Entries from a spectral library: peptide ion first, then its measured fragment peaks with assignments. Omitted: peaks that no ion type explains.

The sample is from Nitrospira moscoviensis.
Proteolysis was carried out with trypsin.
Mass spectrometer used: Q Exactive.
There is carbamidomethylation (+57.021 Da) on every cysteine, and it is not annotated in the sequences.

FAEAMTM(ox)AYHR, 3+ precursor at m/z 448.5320
102.06 64 imm E
104.05 163 imm M
110.07 107 imm H
120.08 999 imm F
136.07 73 imm Y
175.12 132 y1
191.12 152 a2
219.11 80 b2
272.12 59 AEA internal
397.68 63 y6++
475.24 85 y3
546.27 61 y4
629.31 71 y5-CH4SO
730.36 65 y6-CH4SO
Conf.: 95%
Other possibilities: FAEAM(ox)TMAYHR, probability 5%

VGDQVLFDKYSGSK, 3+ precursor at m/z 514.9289
120.08 453 imm F
127.05 143 SG-H2O internal
129.10 864 a2
130.09 160 y1-NH3
145.06 136 SG internal
147.11 308 y1
157.10 403 b2
173.05 360 GD internal
244.09 617 DQ internal
301.11 999 GDQ internal
343.16 191 DQV internal
372.19 158 a4
378.20 353 y4
400.18 364 b4
466.22 176 y8++
522.77 196 y9++
541.26 428 y5
627.82 136 y11-NH3++
669.35 375 y6
722.35 205 y13++
784.38 450 y7
931.44 804 y8
1044.53 671 y9
1143.58 135 y10
1144.58 140 y10 13C
Conf.: 99%

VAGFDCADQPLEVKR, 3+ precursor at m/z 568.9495
120.08 565 imm F
143.12 692 a2
171.11 437 b2
175.12 639 y1
200.14 248 a3
210.12 131 b3-H2O
228.13 239 b3
276.06 180 DC internal
320.12 131 GFD internal
347.10 152 DCA internal
402.28 182 y3
531.32 212 y4
741.46 999 y6
852.49 161 y7-NH3
869.52 334 y7
984.54 236 y8
Conf.: 99%